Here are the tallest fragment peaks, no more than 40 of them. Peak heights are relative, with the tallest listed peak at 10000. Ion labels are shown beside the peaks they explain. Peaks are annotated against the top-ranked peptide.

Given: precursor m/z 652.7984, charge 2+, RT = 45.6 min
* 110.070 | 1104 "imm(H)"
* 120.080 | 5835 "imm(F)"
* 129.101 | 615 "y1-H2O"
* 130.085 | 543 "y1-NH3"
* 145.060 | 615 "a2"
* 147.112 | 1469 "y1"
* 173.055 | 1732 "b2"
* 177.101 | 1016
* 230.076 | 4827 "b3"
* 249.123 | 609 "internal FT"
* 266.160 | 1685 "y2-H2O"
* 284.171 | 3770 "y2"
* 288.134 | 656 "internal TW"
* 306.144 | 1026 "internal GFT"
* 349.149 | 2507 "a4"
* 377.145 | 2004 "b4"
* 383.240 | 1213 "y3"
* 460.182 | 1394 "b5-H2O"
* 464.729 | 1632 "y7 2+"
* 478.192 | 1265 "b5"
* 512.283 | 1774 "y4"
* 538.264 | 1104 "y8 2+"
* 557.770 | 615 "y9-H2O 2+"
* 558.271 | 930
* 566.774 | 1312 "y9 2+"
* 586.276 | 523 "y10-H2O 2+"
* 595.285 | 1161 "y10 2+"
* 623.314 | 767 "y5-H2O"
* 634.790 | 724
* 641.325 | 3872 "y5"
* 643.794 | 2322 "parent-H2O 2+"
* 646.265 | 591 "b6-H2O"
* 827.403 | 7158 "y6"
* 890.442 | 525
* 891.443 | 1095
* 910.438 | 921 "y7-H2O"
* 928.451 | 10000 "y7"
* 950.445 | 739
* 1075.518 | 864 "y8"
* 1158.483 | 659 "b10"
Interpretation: DGGFTWEEVHK - secure
Calculated mass: 1303.5833 Da
Error: -0.8 ppm
Bond coverage: 10 of 10
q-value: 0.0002
Precursor neutral mass: 1303.582 Da

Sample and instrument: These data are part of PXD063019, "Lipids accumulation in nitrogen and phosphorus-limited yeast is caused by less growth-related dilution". The study's record names Yarrowia lipolytica and Rhodotorula toruloides. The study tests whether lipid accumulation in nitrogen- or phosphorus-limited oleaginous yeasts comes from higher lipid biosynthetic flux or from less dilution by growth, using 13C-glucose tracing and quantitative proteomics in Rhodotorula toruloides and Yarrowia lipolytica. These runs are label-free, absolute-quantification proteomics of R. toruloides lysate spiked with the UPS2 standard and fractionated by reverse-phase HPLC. Sample details: strain: IFO0880; material: cells; method: label-free data-dependent acquisition, Orbitrap Fusion Lumos. Protease used: trypsin. Dissociation method: HCD.